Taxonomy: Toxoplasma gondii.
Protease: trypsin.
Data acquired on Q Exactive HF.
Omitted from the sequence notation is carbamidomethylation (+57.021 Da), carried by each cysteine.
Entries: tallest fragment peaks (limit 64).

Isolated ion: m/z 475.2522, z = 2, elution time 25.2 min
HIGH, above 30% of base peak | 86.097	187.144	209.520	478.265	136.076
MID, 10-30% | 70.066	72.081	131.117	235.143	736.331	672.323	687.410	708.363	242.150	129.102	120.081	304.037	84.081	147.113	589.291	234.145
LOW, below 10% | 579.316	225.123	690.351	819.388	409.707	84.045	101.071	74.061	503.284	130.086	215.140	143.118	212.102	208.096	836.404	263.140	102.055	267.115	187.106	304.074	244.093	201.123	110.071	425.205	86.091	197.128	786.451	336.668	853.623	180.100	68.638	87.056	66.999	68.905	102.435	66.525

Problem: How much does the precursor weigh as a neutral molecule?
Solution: Result 948.490 Da; calc: (m/z − 1.00728) × 2.

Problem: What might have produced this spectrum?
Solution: LQETPFSK [very high]

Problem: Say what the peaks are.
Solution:
70.066 → imm P
74.061 → imm T
84.045 → imm E-H2O
84.081 → imm K-NH3
86.097 → imm L/I
101.071 → imm Q
102.055 → imm E
120.081 → imm F
129.102 → y1-H2O
130.086 → y1-NH3
147.113 → y1
225.123 → b2-NH3
234.145 → y2
242.150 → b2
409.707 → y7-H2O(2+)
478.265 → y4
579.316 → y5
690.351 → y6-H2O
708.363 → y6
819.388 → y7-NH3
836.404 → y7

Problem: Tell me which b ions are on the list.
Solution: b2.